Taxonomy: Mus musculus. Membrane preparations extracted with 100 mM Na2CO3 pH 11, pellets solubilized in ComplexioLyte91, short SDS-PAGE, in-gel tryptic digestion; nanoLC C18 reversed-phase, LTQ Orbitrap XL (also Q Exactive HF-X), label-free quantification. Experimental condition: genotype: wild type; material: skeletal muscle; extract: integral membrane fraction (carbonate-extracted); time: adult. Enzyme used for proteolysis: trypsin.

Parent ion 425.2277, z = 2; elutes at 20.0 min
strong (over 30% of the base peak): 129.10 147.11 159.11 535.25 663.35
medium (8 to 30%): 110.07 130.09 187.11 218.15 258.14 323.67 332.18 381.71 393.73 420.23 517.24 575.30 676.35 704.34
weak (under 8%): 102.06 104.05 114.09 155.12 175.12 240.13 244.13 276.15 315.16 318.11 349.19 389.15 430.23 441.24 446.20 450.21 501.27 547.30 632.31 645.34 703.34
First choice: SVKDAMAK
Confidence: 99%
Close rivals: none found
Modifications: none
Elemental formula: C35H64N10O12S
Matched intensity: 81%
Backbone bonds with an ion: 7 of 7
Protein: Reticulon-4 (Rtn4, Q99P72)
Position in protein: 1142-1149
Species: Mus musculus
Explained peaks:
mz,ion
147.11,y1+
218.15,y2+
349.19,y3+
420.23,y4+
535.25,y5+
663.35,y6+
332.18,y6++
381.71,y7++
187.11,b2+
430.23,b4+
501.27,b5+
632.31,b6+
703.34,b7+
129.10,y1-H2O+
130.09,y1-NH3+
517.24,y5-H2O+
645.34,y6-H2O+
323.67,y6-NH3++
159.11,a2+
244.13,internal-KD
315.16,internal-KDA
318.11,internal-DAM
389.15,internal-DAMA
446.20,internal-KDAM
104.05,immonium M